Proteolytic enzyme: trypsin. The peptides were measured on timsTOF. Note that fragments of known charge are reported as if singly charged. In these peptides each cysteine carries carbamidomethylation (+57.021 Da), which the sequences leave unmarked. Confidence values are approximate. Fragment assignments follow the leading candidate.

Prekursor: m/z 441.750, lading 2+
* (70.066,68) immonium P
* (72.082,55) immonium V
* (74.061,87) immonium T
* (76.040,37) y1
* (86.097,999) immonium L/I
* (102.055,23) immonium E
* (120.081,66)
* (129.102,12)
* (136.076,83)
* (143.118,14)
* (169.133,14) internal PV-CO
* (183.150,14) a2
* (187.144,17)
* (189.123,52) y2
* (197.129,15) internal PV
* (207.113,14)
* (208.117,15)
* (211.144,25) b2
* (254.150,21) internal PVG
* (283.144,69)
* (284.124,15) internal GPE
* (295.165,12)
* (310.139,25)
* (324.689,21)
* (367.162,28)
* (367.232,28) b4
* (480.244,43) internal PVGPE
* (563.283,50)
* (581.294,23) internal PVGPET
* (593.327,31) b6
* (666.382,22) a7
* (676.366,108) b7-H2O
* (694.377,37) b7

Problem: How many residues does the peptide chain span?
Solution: Residues: 9.

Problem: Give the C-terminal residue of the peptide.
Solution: Glycine (G)

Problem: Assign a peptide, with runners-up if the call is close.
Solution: IPVGPETLG
Match confidence: 0.98

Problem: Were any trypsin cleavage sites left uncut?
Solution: None.

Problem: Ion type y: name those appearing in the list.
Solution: y1 and y2.

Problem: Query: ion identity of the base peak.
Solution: The identity of the m/z 86.097 peak is immonium L/I: the immonium ion of leucine or isoleucine.